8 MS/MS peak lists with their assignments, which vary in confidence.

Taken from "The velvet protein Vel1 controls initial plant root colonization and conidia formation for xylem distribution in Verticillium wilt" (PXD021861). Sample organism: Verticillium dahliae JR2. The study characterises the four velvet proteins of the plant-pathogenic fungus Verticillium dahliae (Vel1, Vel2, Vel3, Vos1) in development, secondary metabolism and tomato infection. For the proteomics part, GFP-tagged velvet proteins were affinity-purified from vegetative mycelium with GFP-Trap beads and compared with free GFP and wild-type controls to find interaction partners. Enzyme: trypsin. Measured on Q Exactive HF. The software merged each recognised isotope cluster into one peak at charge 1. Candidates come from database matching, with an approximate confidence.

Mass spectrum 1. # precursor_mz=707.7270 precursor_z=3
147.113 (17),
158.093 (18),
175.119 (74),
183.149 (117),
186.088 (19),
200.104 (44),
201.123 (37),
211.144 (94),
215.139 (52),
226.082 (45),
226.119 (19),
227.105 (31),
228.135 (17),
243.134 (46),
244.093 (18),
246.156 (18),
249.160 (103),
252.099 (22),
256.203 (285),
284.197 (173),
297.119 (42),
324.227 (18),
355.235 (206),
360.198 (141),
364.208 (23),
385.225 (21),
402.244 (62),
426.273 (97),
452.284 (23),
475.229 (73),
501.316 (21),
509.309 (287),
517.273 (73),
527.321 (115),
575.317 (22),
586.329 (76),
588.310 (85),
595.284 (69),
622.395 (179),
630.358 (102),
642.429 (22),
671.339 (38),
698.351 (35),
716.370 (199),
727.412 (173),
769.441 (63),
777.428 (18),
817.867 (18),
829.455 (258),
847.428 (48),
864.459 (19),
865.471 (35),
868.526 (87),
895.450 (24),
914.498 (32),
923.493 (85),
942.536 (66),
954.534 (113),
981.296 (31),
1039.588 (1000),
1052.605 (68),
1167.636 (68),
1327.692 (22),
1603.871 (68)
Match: [Carbamidomethyl]-IIAATIENAQPILQIDNAR, 0.70; something else, 0.30
Fragment annotation:
147.113 (17) (unassigned),
158.093 (18) (y1-NH3),
175.119 (74) (y1),
183.149 (117) (int PI-CO),
186.088 (19) (int NA),
200.104 (44) (int AQ),
201.123 (37) (unassigned),
211.144 (94) (int PI),
215.139 (52) (int TI),
226.082 (45) (int EN-H2O),
226.119 (19) (int QP),
227.105 (31) (unassigned),
228.135 (17) (unassigned),
243.134 (46) (int IE),
244.093 (18) (int EN),
246.156 (18) (y2),
249.160 (103) (unassigned),
252.099 (22) (unassigned),
256.203 (285) (a2),
284.197 (173) (b2),
297.119 (42) (unassigned),
324.227 (18) (int PIL),
355.235 (206) (b3),
360.198 (141) (y3),
364.208 (23) (unassigned),
385.225 (21) (unassigned),
402.244 (62) (unassigned),
426.273 (97) (b4),
452.284 (23) (int QPIL),
475.229 (73) (y4),
501.316 (21) (unassigned),
509.309 (287) (b5-H2O),
517.273 (73) (unassigned),
527.321 (115) (b5),
575.317 (22) (y10-H2O(2+)),
586.329 (76) (unassigned),
588.310 (85) (y5),
595.284 (69) (unassigned),
622.395 (179) (b6-H2O),
630.358 (102) (unassigned),
642.429 (22) (unassigned),
671.339 (38) (unassigned),
698.351 (35) (y6-H2O),
716.370 (199) (y6),
727.412 (173) (unassigned),
769.441 (63) (b7),
777.428 (18) (unassigned),
817.867 (18) (unassigned),
829.455 (258) (y7),
847.428 (48) (unassigned),
864.459 (19) (unassigned),
865.471 (35) (b8-H2O),
868.526 (87) (unassigned),
895.450 (24) (unassigned),
914.498 (32) (unassigned),
923.493 (85) (unassigned),
942.536 (66) (y8),
954.534 (113) (b9),
981.296 (31) (unassigned),
1039.588 (1000) (y9),
1052.605 (68) (unassigned),
1167.636 (68) (y10),
1327.692 (22) (unassigned),
1603.871 (68) (unassigned)

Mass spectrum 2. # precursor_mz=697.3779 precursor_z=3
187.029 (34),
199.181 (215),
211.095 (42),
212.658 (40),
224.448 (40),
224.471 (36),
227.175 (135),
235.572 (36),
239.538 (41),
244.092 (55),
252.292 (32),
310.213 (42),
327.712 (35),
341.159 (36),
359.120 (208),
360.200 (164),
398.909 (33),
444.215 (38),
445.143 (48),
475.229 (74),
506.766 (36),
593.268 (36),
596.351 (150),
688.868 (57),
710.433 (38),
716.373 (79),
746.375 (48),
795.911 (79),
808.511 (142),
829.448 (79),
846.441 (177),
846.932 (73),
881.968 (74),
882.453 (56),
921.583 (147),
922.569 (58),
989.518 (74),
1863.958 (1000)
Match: ILTATVDNANILLQIDNAR + a sodium ion in place of a proton (+21.982 Da) (site open), 0.90
Fragment annotation:
187.029 (34) (unassigned),
199.181 (215) (a2),
211.095 (42) (unassigned),
212.658 (40) (unassigned),
224.448 (40) (unassigned),
224.471 (36) (unassigned),
227.175 (135) (b2),
235.572 (36) (unassigned),
239.538 (41) (unassigned),
244.092 (55) (unassigned),
252.292 (32) (unassigned),
310.213 (42) (b3-H2O),
327.712 (35) (unassigned),
341.159 (36) (unassigned),
359.120 (208) (unassigned),
360.200 (164) (y3),
398.909 (33) (unassigned),
444.215 (38) (unassigned),
445.143 (48) (unassigned),
475.229 (74) (y4),
506.766 (36) (unassigned),
593.268 (36) (unassigned),
596.351 (150) (unassigned),
688.868 (57) (unassigned),
710.433 (38) (unassigned),
716.373 (79) (y6),
746.375 (48) (y13(2+)),
795.911 (79) (y14(2+)),
808.511 (142) (unassigned),
829.448 (79) (y7),
846.441 (177) (y15(2+)),
846.932 (73) (unassigned),
881.968 (74) (y16(2+)),
882.453 (56) (unassigned),
921.583 (147) (unassigned),
922.569 (58) (unassigned),
989.518 (74) (unassigned),
1863.958 (1000) (y17)

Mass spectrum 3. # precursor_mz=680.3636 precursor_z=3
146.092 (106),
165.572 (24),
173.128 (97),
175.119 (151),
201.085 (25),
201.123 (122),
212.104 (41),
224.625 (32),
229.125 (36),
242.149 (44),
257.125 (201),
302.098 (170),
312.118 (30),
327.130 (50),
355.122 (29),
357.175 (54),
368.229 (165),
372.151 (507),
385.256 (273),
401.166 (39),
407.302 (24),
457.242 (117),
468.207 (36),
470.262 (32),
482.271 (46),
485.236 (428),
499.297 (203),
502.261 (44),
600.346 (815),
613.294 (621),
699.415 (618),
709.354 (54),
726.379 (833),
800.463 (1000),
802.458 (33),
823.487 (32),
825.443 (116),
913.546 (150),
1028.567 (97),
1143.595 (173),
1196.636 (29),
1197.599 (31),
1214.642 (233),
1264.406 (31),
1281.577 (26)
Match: [Carbamidomethyl]-AQDIQLVADDLTVTNPIR, 0.75; something else, 0.25
Fragment annotation:
146.092 (106) (unassigned),
165.572 (24) (unassigned),
173.128 (97) (int TV-CO),
175.119 (151) (y1),
201.085 (25) (unassigned),
201.123 (122) (int TV),
212.104 (41) (int NP),
224.625 (32) (unassigned),
229.125 (36) (unassigned),
242.149 (44) (int IQ),
257.125 (201) (b2),
302.098 (170) (int ADD),
312.118 (30) (unassigned),
327.130 (50) (unassigned),
355.122 (29) (b3-NH3),
357.175 (54) (int QDI),
368.229 (165) (y3-NH3),
372.151 (507) (b3),
385.256 (273) (y3),
401.166 (39) (int VADD),
407.302 (24) (unassigned),
457.242 (117) (a4),
468.207 (36) (b4-NH3),
470.262 (32) (int DIQL),
482.271 (46) (y4-NH3),
485.236 (428) (b4),
499.297 (203) (y4),
502.261 (44) (unassigned),
600.346 (815) (y5),
613.294 (621) (b5),
699.415 (618) (y6),
709.354 (54) (b6-NH3),
726.379 (833) (b6),
800.463 (1000) (y7),
802.458 (33) (unassigned),
823.487 (32) (unassigned),
825.443 (116) (b7),
913.546 (150) (y8),
1028.567 (97) (y9),
1143.595 (173) (y10),
1196.636 (29) (y11-H2O),
1197.599 (31) (unassigned),
1214.642 (233) (y11),
1264.406 (31) (unassigned),
1281.577 (26) (unassigned)

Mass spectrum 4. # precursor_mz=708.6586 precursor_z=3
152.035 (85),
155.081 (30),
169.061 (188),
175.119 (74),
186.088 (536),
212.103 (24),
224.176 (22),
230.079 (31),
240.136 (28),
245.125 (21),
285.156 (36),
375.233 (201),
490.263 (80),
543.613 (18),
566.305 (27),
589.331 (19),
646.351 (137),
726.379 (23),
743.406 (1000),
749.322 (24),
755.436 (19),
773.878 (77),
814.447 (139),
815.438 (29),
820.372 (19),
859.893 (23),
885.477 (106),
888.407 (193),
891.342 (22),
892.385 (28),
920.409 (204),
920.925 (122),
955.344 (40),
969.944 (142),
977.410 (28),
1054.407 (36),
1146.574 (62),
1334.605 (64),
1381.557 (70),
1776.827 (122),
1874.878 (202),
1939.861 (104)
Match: GQVGGDVNVEM[Oxidation]DAAPGVDLSR + a sodium ion in place of a proton (+21.982 Da) (site open), 0.90
Fragment annotation:
152.035 (85) (unassigned),
155.081 (30) (int PG),
169.061 (188) (b2-NH3),
175.119 (74) (y1),
186.088 (536) (b2),
212.103 (24) (unassigned),
224.176 (22) (unassigned),
230.079 (31) (unassigned),
240.136 (28) (int AAP),
245.125 (21) (y2-NH3),
285.156 (36) (b3),
375.233 (201) (y3),
490.263 (80) (y4),
543.613 (18) (unassigned),
566.305 (27) (unassigned),
589.331 (19) (y5),
646.351 (137) (y6),
726.379 (23) (y7-NH3),
743.406 (1000) (y7),
749.322 (24) (b8),
755.436 (19) (unassigned),
773.878 (77) (unassigned),
814.447 (139) (y8),
815.438 (29) (unassigned),
820.372 (19) (unassigned),
859.893 (23) (unassigned),
885.477 (106) (y9),
888.407 (193) (y18-CH4SO(2+)),
891.342 (22) (unassigned),
892.385 (28) (unassigned),
920.409 (204) (y18(2+)),
920.925 (122) (unassigned),
955.344 (40) (unassigned),
969.944 (142) (y19(2+)),
977.410 (28) (unassigned),
1054.407 (36) (unassigned),
1146.574 (62) (unassigned),
1334.605 (64) (unassigned),
1381.557 (70) (b14),
1776.827 (122) (unassigned),
1874.878 (202) (y19-CH4SO),
1939.861 (104) (unassigned)

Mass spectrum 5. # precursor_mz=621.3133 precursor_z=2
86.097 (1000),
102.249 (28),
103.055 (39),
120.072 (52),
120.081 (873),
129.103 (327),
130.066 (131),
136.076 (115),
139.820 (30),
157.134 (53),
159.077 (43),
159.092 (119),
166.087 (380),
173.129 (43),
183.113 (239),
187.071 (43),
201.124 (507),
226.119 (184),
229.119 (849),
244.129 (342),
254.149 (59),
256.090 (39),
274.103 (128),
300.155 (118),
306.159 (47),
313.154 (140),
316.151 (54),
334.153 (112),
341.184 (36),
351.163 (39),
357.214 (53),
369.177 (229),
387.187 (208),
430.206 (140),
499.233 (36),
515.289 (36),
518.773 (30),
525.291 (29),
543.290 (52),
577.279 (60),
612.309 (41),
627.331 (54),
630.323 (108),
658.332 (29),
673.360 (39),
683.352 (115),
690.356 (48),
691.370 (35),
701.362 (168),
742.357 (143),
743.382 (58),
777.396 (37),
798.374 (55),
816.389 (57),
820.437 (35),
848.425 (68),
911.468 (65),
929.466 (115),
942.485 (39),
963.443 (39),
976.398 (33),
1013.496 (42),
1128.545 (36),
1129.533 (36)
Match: IDASIDKWFF, 0.99
Error: -0.6 ppm; Share of listed intensity explained: 72%
Fragment annotation:
86.097 (1000) (L/I immonium),
102.249 (28) (unassigned),
103.055 (39) (unassigned),
120.072 (52) (unassigned),
120.081 (873) (F immonium),
129.103 (327) (unassigned),
130.066 (131) (unassigned),
136.076 (115) (unassigned),
139.820 (30) (unassigned),
157.134 (53) (unassigned),
159.077 (43) (int AS),
159.092 (119) (W immonium),
166.087 (380) (y1),
173.129 (43) (unassigned),
183.113 (239) (unassigned),
187.071 (43) (int DA),
201.124 (507) (a2),
226.119 (184) (unassigned),
229.119 (849) (b2),
244.129 (342) (int DK),
254.149 (59) (unassigned),
256.090 (39) (int DAS-H2O),
274.103 (128) (int DAS),
300.155 (118) (b3),
306.159 (47) (int WF-CO),
313.154 (140) (y2),
316.151 (54) (int SID),
334.153 (112) (int WF),
341.184 (36) (unassigned),
351.163 (39) (unassigned),
357.214 (53) (int IDK),
369.177 (229) (b4-H2O),
387.187 (208) (b4),
430.206 (140) (int DKW),
499.233 (36) (y3),
515.289 (36) (unassigned),
518.773 (30) (unassigned),
525.291 (29) (unassigned),
543.290 (52) (int IDKW),
577.279 (60) (int DKWF),
612.309 (41) (precursor-H2O(2+)),
627.331 (54) (y4),
630.323 (108) (unassigned),
658.332 (29) (unassigned),
673.360 (39) (unassigned),
683.352 (115) (unassigned),
690.356 (48) (unassigned),
691.370 (35) (unassigned),
701.362 (168) (unassigned),
742.357 (143) (y5),
743.382 (58) (b7),
777.396 (37) (unassigned),
798.374 (55) (unassigned),
816.389 (57) (unassigned),
820.437 (35) (unassigned),
848.425 (68) (unassigned),
911.468 (65) (b8-H2O),
929.466 (115) (b8),
942.485 (39) (y7),
963.443 (39) (unassigned),
976.398 (33) (unassigned),
1013.496 (42) (y8),
1128.545 (36) (y9),
1129.533 (36) (unassigned)

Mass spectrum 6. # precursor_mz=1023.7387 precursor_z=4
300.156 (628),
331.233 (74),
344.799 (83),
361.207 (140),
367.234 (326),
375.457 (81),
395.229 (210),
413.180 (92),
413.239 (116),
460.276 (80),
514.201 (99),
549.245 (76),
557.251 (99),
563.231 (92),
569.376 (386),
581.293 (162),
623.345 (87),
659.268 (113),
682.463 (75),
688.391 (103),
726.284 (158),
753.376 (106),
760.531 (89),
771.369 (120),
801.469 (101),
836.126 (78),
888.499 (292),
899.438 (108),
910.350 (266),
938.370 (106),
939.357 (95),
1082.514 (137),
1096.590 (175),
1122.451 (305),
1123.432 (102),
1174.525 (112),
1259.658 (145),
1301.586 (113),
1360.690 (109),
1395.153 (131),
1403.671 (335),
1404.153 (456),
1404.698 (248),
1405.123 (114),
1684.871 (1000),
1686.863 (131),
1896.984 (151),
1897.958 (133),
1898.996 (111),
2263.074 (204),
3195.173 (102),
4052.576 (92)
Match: ELGLEGATQNC[Carbamidomethyl]IPSPDFN[Deamidated]GGHPDPNLTYAHSLVEVVDK, 0.85; something else, 0.15
Error: +0.9 ppm; Share of listed intensity explained: 50%
Fragment annotation:
300.156 (628) (b3),
331.233 (74) (unassigned),
344.799 (83) (unassigned),
361.207 (140) (y3),
367.234 (326) (unassigned),
375.457 (81) (unassigned),
395.229 (210) (b4-H2O),
413.180 (92) (unassigned),
413.239 (116) (b4),
460.276 (80) (y4),
514.201 (99) (unassigned),
549.245 (76) (unassigned),
557.251 (99) (unassigned),
563.231 (92) (unassigned),
569.376 (386) (unassigned),
581.293 (162) (b6-H2O),
623.345 (87) (unassigned),
659.268 (113) (int PSPDFN[Deamidated]),
682.463 (75) (unassigned),
688.391 (103) (y6),
726.284 (158) (unassigned),
753.376 (106) (b8-H2O),
760.531 (89) (unassigned),
771.369 (120) (unassigned),
801.469 (101) (y7),
836.126 (78) (unassigned),
888.499 (292) (y8),
899.438 (108) (b9),
910.350 (266) (unassigned),
938.370 (106) (unassigned),
939.357 (95) (unassigned),
1082.514 (137) (unassigned),
1096.590 (175) (y10),
1122.451 (305) (unassigned),
1123.432 (102) (unassigned),
1174.525 (112) (unassigned),
1259.658 (145) (y11),
1301.586 (113) (b25-NH3(2+)),
1360.690 (109) (y12),
1395.153 (131) (y26-NH3(2+)),
1403.671 (335) (y26(2+)),
1404.153 (456) (unassigned),
1404.698 (248) (unassigned),
1405.123 (114) (unassigned),
1684.871 (1000) (y15),
1686.863 (131) (unassigned),
1896.984 (151) (y17),
1897.958 (133) (unassigned),
1898.996 (111) (unassigned),
2263.074 (204) (y21),
3195.173 (102) (unassigned),
4052.576 (92) (unassigned)

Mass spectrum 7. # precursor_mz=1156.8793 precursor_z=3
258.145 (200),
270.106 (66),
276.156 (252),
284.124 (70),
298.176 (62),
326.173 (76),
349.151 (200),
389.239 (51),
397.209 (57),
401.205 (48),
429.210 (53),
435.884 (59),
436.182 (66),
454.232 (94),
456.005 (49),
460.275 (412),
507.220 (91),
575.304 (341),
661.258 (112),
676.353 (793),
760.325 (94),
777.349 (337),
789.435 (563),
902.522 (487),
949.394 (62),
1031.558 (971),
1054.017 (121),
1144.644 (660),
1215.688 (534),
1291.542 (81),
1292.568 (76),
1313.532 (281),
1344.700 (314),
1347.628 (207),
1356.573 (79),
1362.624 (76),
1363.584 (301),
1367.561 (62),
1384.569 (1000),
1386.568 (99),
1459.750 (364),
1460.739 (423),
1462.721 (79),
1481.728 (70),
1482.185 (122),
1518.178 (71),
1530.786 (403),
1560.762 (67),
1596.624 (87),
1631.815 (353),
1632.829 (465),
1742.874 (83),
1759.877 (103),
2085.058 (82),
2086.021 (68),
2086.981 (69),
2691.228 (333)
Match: YGQSAGNVGDEGGVAPDIQTADEALELITDAIEK + a sodium ion in place of a proton (+21.982 Da) (site open), 0.90
Fragment annotation:
258.145 (200) (y2-H2O),
270.106 (66) (unassigned),
276.156 (252) (y2),
284.124 (70) (int APD),
298.176 (62) (unassigned),
326.173 (76) (int PDI),
349.151 (200) (b3),
389.239 (51) (y3),
397.209 (57) (int APDI),
401.205 (48) (int ITDA),
429.210 (53) (unassigned),
435.884 (59) (unassigned),
436.182 (66) (b4),
454.232 (94) (int PDIQ),
456.005 (49) (unassigned),
460.275 (412) (y4),
507.220 (91) (b5),
575.304 (341) (y5),
661.258 (112) (b7-NH3),
676.353 (793) (y6),
760.325 (94) (b8-NH3),
777.349 (337) (b8),
789.435 (563) (y7),
902.522 (487) (y8),
949.394 (62) (b10),
1031.558 (971) (y9),
1054.017 (121) (unassigned),
1144.644 (660) (y10),
1215.688 (534) (y11),
1291.542 (81) (unassigned),
1292.568 (76) (unassigned),
1313.532 (281) (b14),
1344.700 (314) (unassigned),
1347.628 (207) (unassigned),
1356.573 (79) (a15),
1362.624 (76) (unassigned),
1363.584 (301) (unassigned),
1367.561 (62) (b15-NH3),
1384.569 (1000) (b15),
1386.568 (99) (unassigned),
1459.750 (364) (y13),
1460.739 (423) (unassigned),
1462.721 (79) (unassigned),
1481.728 (70) (y29(2+)),
1482.185 (122) (unassigned),
1518.178 (71) (unassigned),
1530.786 (403) (y14),
1560.762 (67) (y31(2+)),
1596.624 (87) (unassigned),
1631.815 (353) (y15),
1632.829 (465) (y15 isotope),
1742.874 (83) (y16-NH3),
1759.877 (103) (y16),
2085.058 (82) (y19),
2086.021 (68) (unassigned),
2086.981 (69) (unassigned),
2691.228 (333) (unassigned)

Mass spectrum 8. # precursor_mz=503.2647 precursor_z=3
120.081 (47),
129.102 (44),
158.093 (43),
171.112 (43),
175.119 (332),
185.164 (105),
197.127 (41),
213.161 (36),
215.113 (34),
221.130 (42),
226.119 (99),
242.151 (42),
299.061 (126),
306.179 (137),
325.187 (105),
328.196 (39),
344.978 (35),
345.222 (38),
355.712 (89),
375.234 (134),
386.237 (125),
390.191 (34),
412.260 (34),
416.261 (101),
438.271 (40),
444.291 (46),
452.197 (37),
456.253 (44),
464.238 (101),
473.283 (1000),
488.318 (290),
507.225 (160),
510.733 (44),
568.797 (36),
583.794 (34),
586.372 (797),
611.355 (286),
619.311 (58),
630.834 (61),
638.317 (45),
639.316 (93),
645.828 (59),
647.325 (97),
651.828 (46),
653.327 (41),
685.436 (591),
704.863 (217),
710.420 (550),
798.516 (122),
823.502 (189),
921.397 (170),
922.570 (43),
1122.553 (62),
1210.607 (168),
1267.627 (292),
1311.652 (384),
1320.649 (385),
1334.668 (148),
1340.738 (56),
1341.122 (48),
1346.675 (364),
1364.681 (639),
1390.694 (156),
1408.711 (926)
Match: VPTANVSVVDLTVR, carrying a calcium ion in place of two protons (+37.947 Da) at an undetermined site, 0.40; something else, 0.60
Fragment annotation:
120.081 (47) (unassigned),
129.102 (44) (unassigned),
158.093 (43) (y1-NH3),
171.112 (43) (unassigned),
175.119 (332) (y1),
185.164 (105) (unassigned),
197.127 (41) (b2),
213.161 (36) (unassigned),
215.113 (34) (unassigned),
221.130 (42) (unassigned),
226.119 (99) (unassigned),
242.151 (42) (unassigned),
299.061 (126) (unassigned),
306.179 (137) (unassigned),
325.187 (105) (unassigned),
328.196 (39) (unassigned),
344.978 (35) (unassigned),
345.222 (38) (unassigned),
355.712 (89) (unassigned),
375.234 (134) (y3),
386.237 (125) (unassigned),
390.191 (34) (unassigned),
412.260 (34) (unassigned),
416.261 (101) (unassigned),
438.271 (40) (unassigned),
444.291 (46) (unassigned),
452.197 (37) (unassigned),
456.253 (44) (unassigned),
464.238 (101) (unassigned),
473.283 (1000) (unassigned),
488.318 (290) (y4),
507.225 (160) (unassigned),
510.733 (44) (unassigned),
568.797 (36) (unassigned),
583.794 (34) (unassigned),
586.372 (797) (unassigned),
611.355 (286) (unassigned),
619.311 (58) (unassigned),
630.834 (61) (unassigned),
638.317 (45) (unassigned),
639.316 (93) (unassigned),
645.828 (59) (unassigned),
647.325 (97) (y12-H2O(2+)),
651.828 (46) (unassigned),
653.327 (41) (unassigned),
685.436 (591) (unassigned),
704.863 (217) (y13(2+)),
710.420 (550) (unassigned),
798.516 (122) (unassigned),
823.502 (189) (unassigned),
921.397 (170) (unassigned),
922.570 (43) (unassigned),
1122.553 (62) (y10-NH3),
1210.607 (168) (y11),
1267.627 (292) (unassigned),
1311.652 (384) (y12),
1320.649 (385) (unassigned),
1334.668 (148) (unassigned),
1340.738 (56) (unassigned),
1341.122 (48) (unassigned),
1346.675 (364) (unassigned),
1364.681 (639) (unassigned),
1390.694 (156) (y13-H2O),
1408.711 (926) (y13)